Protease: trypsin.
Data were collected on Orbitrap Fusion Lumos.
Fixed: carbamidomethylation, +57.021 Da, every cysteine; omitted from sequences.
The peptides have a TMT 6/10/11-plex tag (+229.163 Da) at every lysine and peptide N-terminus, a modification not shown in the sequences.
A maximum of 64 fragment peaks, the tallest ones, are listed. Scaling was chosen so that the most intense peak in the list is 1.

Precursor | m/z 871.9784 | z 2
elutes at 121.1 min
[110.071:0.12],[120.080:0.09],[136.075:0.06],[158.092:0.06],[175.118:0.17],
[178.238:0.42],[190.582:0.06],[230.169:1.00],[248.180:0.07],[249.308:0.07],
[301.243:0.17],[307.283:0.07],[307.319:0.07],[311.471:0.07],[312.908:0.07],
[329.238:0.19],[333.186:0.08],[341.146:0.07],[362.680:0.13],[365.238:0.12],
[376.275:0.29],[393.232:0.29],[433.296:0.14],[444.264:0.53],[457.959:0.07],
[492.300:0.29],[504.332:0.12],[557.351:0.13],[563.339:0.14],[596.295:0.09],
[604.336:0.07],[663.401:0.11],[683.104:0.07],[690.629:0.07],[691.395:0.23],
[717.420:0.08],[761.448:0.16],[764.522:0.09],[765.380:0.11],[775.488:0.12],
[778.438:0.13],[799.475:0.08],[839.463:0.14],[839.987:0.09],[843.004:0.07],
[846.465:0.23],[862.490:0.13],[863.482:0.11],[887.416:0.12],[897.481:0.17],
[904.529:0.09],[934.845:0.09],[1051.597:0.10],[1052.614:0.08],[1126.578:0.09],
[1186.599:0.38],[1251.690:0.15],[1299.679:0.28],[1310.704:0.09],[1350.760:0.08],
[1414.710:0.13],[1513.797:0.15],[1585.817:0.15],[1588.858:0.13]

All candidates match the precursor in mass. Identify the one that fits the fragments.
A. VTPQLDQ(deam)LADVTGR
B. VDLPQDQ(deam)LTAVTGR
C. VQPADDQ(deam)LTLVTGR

Final answer: B, VDLPQDQ(deam)LTAVTGR.

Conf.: very high, 99%
Assignments: intact tag at 230.169 | b2 at 444.264 | y11 at 1186.599 | y12 at 1299.679 | y8 at 846.465 | b1 at 329.238 | b6 at 897.481 | y1 at 175.118 | a1 at 301.243 | b3 at 557.351 | y13 at 1414.710 | y3 at 333.186 | y7 at 717.420 | PQD internal at 341.146 | y6 at 604.336 | y1-17 at 158.092